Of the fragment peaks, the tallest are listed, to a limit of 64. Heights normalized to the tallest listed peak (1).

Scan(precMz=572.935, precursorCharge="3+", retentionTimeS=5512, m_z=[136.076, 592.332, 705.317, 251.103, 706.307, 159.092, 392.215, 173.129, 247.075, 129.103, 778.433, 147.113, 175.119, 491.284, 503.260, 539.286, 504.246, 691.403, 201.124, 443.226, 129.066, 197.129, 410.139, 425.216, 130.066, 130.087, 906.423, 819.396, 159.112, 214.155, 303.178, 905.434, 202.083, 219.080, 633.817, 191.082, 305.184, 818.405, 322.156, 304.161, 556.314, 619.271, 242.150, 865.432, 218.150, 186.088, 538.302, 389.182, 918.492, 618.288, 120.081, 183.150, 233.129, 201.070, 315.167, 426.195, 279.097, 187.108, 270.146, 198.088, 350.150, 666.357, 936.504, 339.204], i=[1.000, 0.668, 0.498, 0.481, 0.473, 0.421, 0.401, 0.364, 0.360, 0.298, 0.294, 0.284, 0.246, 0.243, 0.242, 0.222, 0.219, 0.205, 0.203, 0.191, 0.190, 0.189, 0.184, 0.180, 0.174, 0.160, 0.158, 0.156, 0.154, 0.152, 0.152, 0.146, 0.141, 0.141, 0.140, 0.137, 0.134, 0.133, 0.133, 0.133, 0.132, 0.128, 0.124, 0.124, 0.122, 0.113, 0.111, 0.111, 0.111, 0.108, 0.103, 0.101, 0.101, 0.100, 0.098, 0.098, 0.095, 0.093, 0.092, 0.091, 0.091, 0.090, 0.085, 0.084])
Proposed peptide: MDYWGQGTSVTVSSAK - 0.99
PTMs: none
Molecular formula: C74H113N19O26S
Monoisotopic mass: 1715.7825 Da
Matched intensity: 41%
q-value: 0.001
Order taken from the database: M1-D2, W4-Q6, G7-T8
Explained peaks:
| m/z | ion |
|---|---|
| 147.113 | y1+ |
| 218.150 | y2+ |
| 305.184 | y3+ |
| 392.215 | y4+ |
| 491.284 | y5+ |
| 592.332 | y6+ |
| 691.403 | y7+ |
| 778.433 | y8+ |
| 936.504 | y10+ |
| 247.075 | b2+ |
| 410.139 | b3+ |
| 129.103 | y1-H2O+ |
| 130.087 | y1-NH3+ |
| 201.124 | y2-NH3+ |
| 918.492 | y10-H2O+ |
| 219.080 | a2+ |
| 136.076 | immonium Y |
| 159.092 | immonium W |

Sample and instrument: The peptides result from digestion with trypsin. Tandem mass spectra were obtained on Q Exactive HF by means of HCD fragmentation.